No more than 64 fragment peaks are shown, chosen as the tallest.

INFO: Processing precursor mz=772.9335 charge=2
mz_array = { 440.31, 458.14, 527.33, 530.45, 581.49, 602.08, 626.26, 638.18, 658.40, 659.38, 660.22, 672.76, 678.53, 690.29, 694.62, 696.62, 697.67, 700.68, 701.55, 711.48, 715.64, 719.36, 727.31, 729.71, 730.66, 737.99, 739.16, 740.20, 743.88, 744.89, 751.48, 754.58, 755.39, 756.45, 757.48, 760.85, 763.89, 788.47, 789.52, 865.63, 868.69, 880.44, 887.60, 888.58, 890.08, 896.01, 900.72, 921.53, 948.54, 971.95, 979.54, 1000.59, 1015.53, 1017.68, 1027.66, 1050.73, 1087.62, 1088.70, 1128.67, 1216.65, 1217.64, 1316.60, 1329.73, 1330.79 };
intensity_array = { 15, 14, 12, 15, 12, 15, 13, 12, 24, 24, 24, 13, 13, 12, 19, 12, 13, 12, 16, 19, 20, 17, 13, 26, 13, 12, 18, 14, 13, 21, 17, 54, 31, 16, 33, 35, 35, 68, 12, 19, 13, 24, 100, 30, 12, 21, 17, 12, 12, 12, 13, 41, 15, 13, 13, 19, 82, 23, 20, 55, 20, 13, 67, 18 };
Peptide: SKLESLVEELIER
Assignment confidence: very high, 99%
Not ruled out: n/a
Monoisotopic mass: 1543.8457 Da; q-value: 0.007; Observed mass: 1543.852 Da
Assignments:
440.31  b4-18
458.14  b4
527.33  b5-18
530.45  y4
658.40  b6
659.38  y5
757.48  b7
763.89  p-18^2
788.47  y6
789.52  y6 M+1
887.60  y7
888.58  y7 M+1
1000.59  y8
1015.53  b9
1087.62  y9
1088.70  y9 M+1
1128.67  b10
1216.65  y10
1217.64  y10 M+1
1329.73  y11
1330.79  y11 M+1

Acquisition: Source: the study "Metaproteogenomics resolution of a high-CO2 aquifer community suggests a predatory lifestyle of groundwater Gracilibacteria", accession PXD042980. Sample details: organism: groundwater microbial community; material: filtered groundwater biomass; setting: high-CO2 cold-water geyser groundwater; extract: SDS protein extract, in-gel tryptic digest. Digest: trypsin. MS2 spectra: CID, acquired on LTQ Orbitrap Elite. MS2 resolution: low (0.5 m/z tolerance).